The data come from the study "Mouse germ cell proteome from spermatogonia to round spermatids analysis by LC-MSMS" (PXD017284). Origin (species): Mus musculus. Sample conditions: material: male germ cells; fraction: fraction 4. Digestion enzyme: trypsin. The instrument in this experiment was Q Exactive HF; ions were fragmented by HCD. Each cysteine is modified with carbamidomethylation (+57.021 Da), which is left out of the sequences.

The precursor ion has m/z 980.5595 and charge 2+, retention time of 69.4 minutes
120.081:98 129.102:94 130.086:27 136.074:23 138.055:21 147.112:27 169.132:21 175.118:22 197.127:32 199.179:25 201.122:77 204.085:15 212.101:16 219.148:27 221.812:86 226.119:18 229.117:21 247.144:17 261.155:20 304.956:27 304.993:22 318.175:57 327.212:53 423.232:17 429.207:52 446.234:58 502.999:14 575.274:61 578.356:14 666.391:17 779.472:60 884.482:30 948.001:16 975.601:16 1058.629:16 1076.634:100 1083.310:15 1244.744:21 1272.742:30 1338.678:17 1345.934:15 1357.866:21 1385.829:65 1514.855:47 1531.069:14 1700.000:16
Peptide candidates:
1. GLRPLELPVTPVIEQGNK, 99%
Modifications: none
Elemental formula: C88H150N24O26
Monoisotopic mass: 1959.1153 Da
Explained intensity: 59%
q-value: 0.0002
From protein: Spindlin interactor and repressor of chromatin-binding protein (Spindoc, Q05AH6)
Residues: 196-213
Measured neutral mass: 1959.104 Da
Assigned peaks: 147.112 (y1) | 261.155 (y2) | 318.175 (y3) | 446.234 (y4) | 575.274 (y5) | 884.482 (y8) | 327.212 (b3) | 666.391 (b6) | 779.472 (b7) | 975.601 (b9) | 1076.634 (b10) | 1272.742 (b12) | 1385.829 (b13) | 129.102 (y1-H2O) | 130.086 (y1-NH3) | 429.207 (y4-NH3) | 1058.629 (b10-H2O) | 578.356 (b11-H2O 2+) | 169.132 (int. PV-CO) | 197.127 (int. PV) | 201.122 (int. VT)